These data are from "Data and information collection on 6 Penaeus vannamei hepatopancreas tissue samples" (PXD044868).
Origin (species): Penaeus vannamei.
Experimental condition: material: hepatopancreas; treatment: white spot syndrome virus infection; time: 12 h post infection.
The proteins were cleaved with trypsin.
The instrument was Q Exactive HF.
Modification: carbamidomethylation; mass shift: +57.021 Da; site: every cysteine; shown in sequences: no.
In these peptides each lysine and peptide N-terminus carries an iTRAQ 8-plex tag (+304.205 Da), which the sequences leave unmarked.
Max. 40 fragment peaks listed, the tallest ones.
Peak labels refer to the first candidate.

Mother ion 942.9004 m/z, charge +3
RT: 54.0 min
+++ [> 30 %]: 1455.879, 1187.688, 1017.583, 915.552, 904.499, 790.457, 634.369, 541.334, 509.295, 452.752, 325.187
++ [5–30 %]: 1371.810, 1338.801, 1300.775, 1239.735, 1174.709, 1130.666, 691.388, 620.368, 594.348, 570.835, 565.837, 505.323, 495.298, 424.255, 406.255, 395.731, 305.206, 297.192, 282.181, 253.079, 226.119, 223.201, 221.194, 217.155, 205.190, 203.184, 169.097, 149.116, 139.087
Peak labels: 217.155: y2; 541.334: y6; 1174.709: y9; 1455.879: y12; 406.255: b1; 505.323: b2; 634.369: b3; 691.388: b4; 790.457: b5; 904.499: b6; 1017.583: b7; 1130.666: b8; 1187.688: b9; 1300.775: b10; 1371.810: b11; 169.097: AP internal; 226.119: PGA internal; 282.181: LAP internal; 325.187: PGAV internal; 424.255: PGAVV internal; 915.552: PAISNK internal
Putative peptide: TVEGVNIIGLAPAISNKPGAVVV - 0.99
Matched intensity: 63% | Backbone bonds with an ion: 14 of 22 | Neutral mass: 2825.679 Da | Peptide ends: one end was not made by the enzyme | Residues the ladder does not order: P12-I14, S15-K17, P18-V21